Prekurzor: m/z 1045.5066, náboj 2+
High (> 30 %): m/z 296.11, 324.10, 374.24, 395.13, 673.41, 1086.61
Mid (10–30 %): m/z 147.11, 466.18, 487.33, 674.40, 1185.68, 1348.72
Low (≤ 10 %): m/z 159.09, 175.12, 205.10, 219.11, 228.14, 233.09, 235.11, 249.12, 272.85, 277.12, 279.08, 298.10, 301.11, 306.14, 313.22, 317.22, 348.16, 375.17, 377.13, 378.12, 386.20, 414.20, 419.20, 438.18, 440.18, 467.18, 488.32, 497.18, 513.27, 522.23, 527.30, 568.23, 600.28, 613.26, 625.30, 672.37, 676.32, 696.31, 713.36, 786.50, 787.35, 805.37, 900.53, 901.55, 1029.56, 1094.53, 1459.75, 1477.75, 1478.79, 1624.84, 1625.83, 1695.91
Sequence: C(+57.02)YAAFEYVGENIWLGGIK
Est. probability: 99%
Modified residues: carbamidomethylation on C1
Precursor error: +0.4 ppm
Backbone bonds with an ion: 15 of 17
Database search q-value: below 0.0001
Taxon: Homo sapiens
Ions assigned: 147.11 -> y1; 317.22 -> y3; 374.24 -> y4; 487.33 -> y5; 673.41 -> y6; 786.50 -> y7; 900.53 -> y8; 1029.56 -> y9; 1086.61 -> y10; 1185.68 -> y11; 1348.72 -> y12; 1477.75 -> y13; 1624.84 -> y14; 324.10 -> b2; 395.13 -> b3; 466.18 -> b4; 613.26 -> b5; 1459.75 -> y13-H2O; 377.13 -> b3-H2O; 296.11 -> a2; 228.14 -> internal NI; 235.11 -> internal YA; 301.11 -> internal GEN; 306.14 -> internal YAA; 348.16 -> internal AFE; 414.20 -> internal GENI; 419.20 -> internal AAFE; 440.18 -> internal FEY; 159.09 -> Imm-W

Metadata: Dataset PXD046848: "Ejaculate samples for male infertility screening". The specimen is from Homo sapiens. The proteins underwent trypsin digestion. The measurements were made on Q Exactive HF.